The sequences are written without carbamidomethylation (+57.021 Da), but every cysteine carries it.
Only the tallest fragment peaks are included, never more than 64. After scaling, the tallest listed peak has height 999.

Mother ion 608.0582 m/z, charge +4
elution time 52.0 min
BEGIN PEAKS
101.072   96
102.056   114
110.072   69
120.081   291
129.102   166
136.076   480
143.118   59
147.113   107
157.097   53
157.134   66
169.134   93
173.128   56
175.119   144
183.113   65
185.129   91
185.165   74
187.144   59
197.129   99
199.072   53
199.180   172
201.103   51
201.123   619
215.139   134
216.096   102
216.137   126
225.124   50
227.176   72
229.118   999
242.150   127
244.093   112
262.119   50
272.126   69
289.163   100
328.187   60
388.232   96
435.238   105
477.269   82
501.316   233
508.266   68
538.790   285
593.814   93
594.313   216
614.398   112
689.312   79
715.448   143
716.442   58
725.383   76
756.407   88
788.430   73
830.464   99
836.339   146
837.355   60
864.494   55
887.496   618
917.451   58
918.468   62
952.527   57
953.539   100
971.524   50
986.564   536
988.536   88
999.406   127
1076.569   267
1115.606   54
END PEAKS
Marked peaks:
136.08 → imm. Y
538.79 → y9^2
1076.57 → y9
594.31 → y10-17^2
836.34 → b8
175.12 → y1
999.41 → b9
102.06 → imm. E
244.09 → internal GGE
435.24 → y3
101.07 → imm. Q
593.81 → y10-18^2
689.31 → b7
788.43 → y13-18^2
272.13 → b6-17^2
864.49 → y7
Assignment: KGGETSEM(ox)YLIQPDTSIKPYR (confidence 0.90)
Modified residues: oxidation on M8; Molecular formula: C106H169N27O36S; Calculated monoisotopic mass: 2428.1944 Da; Intensity explained: 27%; Cleavages seen: 7 of 20

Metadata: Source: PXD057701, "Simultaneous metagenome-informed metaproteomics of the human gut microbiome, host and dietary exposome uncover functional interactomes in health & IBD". The study's record names Homo sapiens and Mus musculus. Metagenome-informed metaproteomics of stool and mucosa was used to profile host, dietary and microbial proteins together in mice and humans under colonization, diet changes, antibiotic perturbation and inflammation. These runs are mouse stool samples taken at different days of an antibiotic (ampicillin) perturbation. Digest: trypsin. The fragmentation method was HCD.